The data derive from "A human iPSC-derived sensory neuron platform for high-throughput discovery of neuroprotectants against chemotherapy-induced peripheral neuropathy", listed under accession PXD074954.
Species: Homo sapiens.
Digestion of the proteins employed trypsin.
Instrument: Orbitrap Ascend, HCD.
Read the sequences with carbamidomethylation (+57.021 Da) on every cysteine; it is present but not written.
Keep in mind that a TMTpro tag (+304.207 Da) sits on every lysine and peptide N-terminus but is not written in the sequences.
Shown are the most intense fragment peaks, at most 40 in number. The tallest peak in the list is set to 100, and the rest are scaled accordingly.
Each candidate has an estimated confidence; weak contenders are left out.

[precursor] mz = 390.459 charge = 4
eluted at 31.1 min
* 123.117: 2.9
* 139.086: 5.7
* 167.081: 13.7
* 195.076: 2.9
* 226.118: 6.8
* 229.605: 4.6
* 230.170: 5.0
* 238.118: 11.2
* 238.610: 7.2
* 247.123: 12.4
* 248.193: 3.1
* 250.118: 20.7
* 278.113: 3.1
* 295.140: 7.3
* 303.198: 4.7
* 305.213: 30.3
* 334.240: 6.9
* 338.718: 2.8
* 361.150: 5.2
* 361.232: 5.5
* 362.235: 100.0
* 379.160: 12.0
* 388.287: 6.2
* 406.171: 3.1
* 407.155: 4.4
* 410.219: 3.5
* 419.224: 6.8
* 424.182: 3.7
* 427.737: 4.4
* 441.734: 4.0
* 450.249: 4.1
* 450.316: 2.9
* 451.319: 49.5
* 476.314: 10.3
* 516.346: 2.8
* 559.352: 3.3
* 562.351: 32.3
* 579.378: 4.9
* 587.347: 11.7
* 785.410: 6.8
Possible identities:
1. GPQES[Phospho]PQK - 0.99
Modifications: phosphorylation on S5
Formula: C52[13C]14H110N13[15N]4O23P
Explained intensity: 58%
Cleavages seen: 5 of 7
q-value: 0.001
Protein match: Serine/threonine-protein kinase 11-interacting protein (STK11IP, Q8N1F8)
Position in protein: 478-485
Identified fragments:
451.319	y1
579.378	y2
338.718	y3^2
362.235	b1
587.347	b3
562.351	y2-NH3
785.410	b5-H3PO4
334.240	a1
559.352	a3
226.118	int(PQ)
305.213	intact tag